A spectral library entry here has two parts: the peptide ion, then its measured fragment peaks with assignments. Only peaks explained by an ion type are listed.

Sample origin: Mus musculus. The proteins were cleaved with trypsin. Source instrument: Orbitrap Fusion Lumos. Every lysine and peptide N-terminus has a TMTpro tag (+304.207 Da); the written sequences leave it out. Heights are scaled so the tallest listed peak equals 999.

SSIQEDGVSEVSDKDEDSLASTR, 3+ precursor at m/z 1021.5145
[
	634.351 = 999 "y6"
	878.422 = 387 "y8"
	964.491 = 382 "b6"
	1425.750 = 360 "y10"
	2042.024 = 333 "y16"
	479.278 = 317 "b2"
	592.363 = 317 "b3"
	175.119 = 232 "y1"
	392.245 = 222 "b1"
	1120.579 = 205 "b8"
	720.423 = 173 "b4"
	305.215 = 165 "cleaved tag"
	1627.799 = 163 "y12"
	2099.048 = 162 "y17"
	749.379 = 154 "y7"
	1336.654 = 126 "b10"
	564.371 = 126 "a3"
	849.460 = 121 "b5"
	363.199 = 92 "y3"
	1093.063 = 89 "b15^2+"
	547.313 = 73 "y5"
	276.166 = 73 "y2"
]
Certainty: confident

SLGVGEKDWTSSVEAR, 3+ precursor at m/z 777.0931
[
	935.456 = 999 "y8"
	246.156 = 755 "y2"
	175.119 = 545 "y1"
	392.246 = 319 "b1"
	1394.812 = 288 "b8"
	562.352 = 243 "b3"
	305.214 = 219 "cleaved tag"
	661.420 = 188 "b4"
	648.330 = 176 "y6"
	749.378 = 163 "y7"
	505.330 = 145 "b2"
	1050.483 = 122 "y9"
	158.092 = 110 "y1-17"
	633.424 = 106 "a4"
	561.298 = 94 "y5"
	1279.784 = 91 "b7"
	1838.988 = 73 "b12-17"
	1668.846 = 70 "y12"
	375.199 = 69 "y3"
	847.481 = 69 "b6"
	718.444 = 63 "b5"
	229.129 = 61 "y2-17"
	477.335 = 56 "a2"
	1482.791 = 55 "y10"
	912.974 = 52 "y14^2+"
]
Certainty: confident

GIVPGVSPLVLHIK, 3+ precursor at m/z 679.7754
[
	574.388 = 999 "b3"
	451.320 = 868 "y1"
	701.463 = 827 "y3"
	564.404 = 606 "y2"
	110.071 = 367 "immonium H"
	914.563 = 341 "b7"
	475.320 = 327 "b2"
	896.551 = 254 "b7-18"
	814.548 = 234 "y4"
	827.532 = 200 "b6"
	305.214 = 185 "cleaved tag"
	728.463 = 171 "b5"
	211.144 = 169 "PL internal"
	251.151 = 139 "LH internal"
	341.181 = 136 "PGVS internal"
	223.155 = 112 "LH-28 internal"
	913.615 = 110 "y5"
	183.149 = 92 "PL-28 internal"
	1123.762 = 87 "y7"
	1336.862 = 82 "b11"
	362.236 = 81 "b1"
	1223.764 = 78 "b10"
	407.774 = 71 "y4^2+"
	310.212 = 69 "IVP internal"
]
Certainty: confident

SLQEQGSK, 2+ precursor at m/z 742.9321
[
	392.245 = 999 "b1"
	595.372 = 814 "y3"
	762.430 = 763 "b4"
	633.387 = 672 "b3"
	305.213 = 626 "cleaved tag"
	890.488 = 531 "b5"
	451.318 = 506 "y1"
	505.329 = 486 "b2"
	723.430 = 393 "y4"
	852.472 = 391 "y5"
	706.403 = 338 "y4-17"
	538.350 = 289 "y2"
	980.530 = 274 "y6"
	477.335 = 252 "a2"
	1093.613 = 237 "y7"
	947.508 = 230 "b6"
	1034.541 = 230 "b7"
	963.506 = 205 "y6-17"
	364.251 = 138 "a1"
	834.464 = 122 "y5-18"
	487.319 = 117 "b2-18"
	862.495 = 102 "a5"
	605.394 = 93 "a3"
	1006.548 = 83 "a7"
	705.420 = 69 "y4-18"
]
Certainty: confident

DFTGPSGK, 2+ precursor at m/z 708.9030
[
	420.242 = 999 "b1"
	749.448 = 707 "y5"
	692.426 = 537 "y4"
	668.358 = 480 "b3"
	997.565 = 465 "y7"
	725.380 = 452 "b4"
	850.495 = 422 "y6"
	508.342 = 366 "y2"
	451.320 = 345 "y1"
	567.309 = 342 "b2"
	305.215 = 339 "cleaved tag"
	909.465 = 150 "b6"
	539.316 = 129 "a2"
	595.375 = 111 "y3"
	640.361 = 96 "a3"
	966.486 = 75 "b7"
	881.467 = 74 "a6"
	120.081 = 70 "immonium F"
	650.348 = 61 "b3-18"
	822.430 = 59 "b5"
	697.383 = 57 "a4"
]
Certainty: confident